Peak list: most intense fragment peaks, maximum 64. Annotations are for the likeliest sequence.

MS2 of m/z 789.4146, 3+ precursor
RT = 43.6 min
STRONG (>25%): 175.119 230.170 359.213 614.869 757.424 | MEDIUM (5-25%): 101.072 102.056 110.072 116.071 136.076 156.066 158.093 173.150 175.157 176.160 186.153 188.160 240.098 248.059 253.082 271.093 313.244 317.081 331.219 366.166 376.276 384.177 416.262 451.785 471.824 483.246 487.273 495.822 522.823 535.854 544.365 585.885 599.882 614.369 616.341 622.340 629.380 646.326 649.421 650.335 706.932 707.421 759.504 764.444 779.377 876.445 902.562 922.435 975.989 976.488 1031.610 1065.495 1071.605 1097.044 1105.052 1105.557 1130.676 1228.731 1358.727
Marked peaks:
m/z 175.119: y1 +R
m/z 416.262: y3 +LQ
m/z 616.341: y5 +AE
m/z 522.823: y7^2 +AK(tmt)
m/z 359.213: b1 +(tmt)-E
m/z 487.273: b2 +Q
m/z 650.335: b3 +Y
m/z 779.377: b4 +E
m/z 922.435: b5 +E(me)
m/z 1065.495: b6 +E(me)
m/z 975.989: b12^2
m/z 158.093: y1-17
m/z 331.219: a1
m/z 622.340: a3
m/z 629.380: int EAK(tmt)A
m/z 101.072: imm(Q)
m/z 102.056: imm(E)
m/z 136.076: imm(Y)
m/z 230.170: intact tag
m/z 976.488: b12^2 13C
What it could be:
- (tmt)-EQYEE(me)E(me)QEAK(tmt)AELQR (leaning)
- (tmt)-EQYEE(me)EQE(me)AK(tmt)AELQR (doubtful)
Too few site-determining ions to place the modification firmly.
Neutral mass: 2365.222 Da

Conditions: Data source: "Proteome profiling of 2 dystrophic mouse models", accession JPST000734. Sampled organism(s): Mus musculus. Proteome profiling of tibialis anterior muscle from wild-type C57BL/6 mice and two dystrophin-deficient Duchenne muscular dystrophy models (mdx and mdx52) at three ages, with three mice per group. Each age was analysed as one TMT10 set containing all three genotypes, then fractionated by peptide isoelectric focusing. The proteins had been digested by trypsin. Instrument used: Q Exactive. Fragmentation used: HCD.